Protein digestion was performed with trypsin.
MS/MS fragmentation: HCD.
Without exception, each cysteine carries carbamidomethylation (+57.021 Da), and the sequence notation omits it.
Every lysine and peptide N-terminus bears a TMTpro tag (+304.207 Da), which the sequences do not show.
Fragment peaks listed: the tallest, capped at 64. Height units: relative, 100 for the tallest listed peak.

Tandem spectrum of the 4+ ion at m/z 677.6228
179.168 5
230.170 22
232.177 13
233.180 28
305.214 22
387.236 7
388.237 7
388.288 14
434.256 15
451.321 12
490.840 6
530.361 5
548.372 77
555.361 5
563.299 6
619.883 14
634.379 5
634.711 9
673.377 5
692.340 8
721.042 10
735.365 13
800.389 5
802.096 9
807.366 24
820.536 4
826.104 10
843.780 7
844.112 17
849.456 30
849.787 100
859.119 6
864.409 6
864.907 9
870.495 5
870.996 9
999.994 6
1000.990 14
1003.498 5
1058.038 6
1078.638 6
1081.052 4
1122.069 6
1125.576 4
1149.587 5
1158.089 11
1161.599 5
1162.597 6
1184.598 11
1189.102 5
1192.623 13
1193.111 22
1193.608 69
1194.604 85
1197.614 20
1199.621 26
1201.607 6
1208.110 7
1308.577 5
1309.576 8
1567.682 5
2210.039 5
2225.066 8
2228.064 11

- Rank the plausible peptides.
  EEEDKDDEEKPK
Confidence: 0.99

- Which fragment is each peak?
  548.372 is y2, 807.366 is b4, 305.214 is tag ion, 434.256 is b1, 619.883 is y5++, 735.365 is b7++, 451.321 is y1, 864.907 is b9++ 13C, 634.711 is y8+++ 13C, 692.340 is b3, 563.299 is b2, 490.840 is y3++, 864.409 is b9++, 634.379 is y8+++, 530.361 is y2-H2O, 555.361 is y4++